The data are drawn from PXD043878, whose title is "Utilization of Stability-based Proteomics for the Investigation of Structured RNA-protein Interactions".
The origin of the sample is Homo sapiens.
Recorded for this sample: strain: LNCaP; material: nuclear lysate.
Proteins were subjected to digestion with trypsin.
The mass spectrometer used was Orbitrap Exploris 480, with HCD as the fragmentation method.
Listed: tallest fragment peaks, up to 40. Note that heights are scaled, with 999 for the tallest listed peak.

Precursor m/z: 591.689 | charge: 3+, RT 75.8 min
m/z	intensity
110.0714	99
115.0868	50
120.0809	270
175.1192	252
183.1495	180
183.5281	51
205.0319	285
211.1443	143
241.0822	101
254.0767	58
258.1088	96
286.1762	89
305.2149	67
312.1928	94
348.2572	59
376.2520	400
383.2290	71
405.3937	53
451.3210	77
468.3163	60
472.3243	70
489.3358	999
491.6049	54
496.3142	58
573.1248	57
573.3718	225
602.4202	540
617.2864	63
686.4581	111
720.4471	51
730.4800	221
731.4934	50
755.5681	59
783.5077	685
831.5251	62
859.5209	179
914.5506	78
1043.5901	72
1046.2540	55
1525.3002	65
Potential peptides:
* (tmtpro)-ALLQEMPLTALLR, 99%
Theoretical neutral mass: 1772.0555 Da
Matched intensity: 75%
Bonds covered: 10 of 12
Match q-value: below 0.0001
Residues whose order the peaks leave open: A10-L12
Assignments: b2 = 489.3358 | y7 = 783.5077 | b3 = 602.4202 | b1 = 376.2520 | y1 = 175.1192 | y5 = 573.3718 | b4 = 730.4800 | internal PL-CO = 183.1495 | b5 = 859.5209 | internal PL = 211.1443 | y6 = 686.4581 | internal QE = 258.1088 | internal PLT = 312.1928 | internal LTA = 286.1762 | y8 = 914.5506 | y9 = 1043.5901 | internal PLTA = 383.2290 | y4 = 472.3243 | whole tag = 305.2149 | a5 = 831.5251 | a1 = 348.2572 | internal PLTAL = 496.3142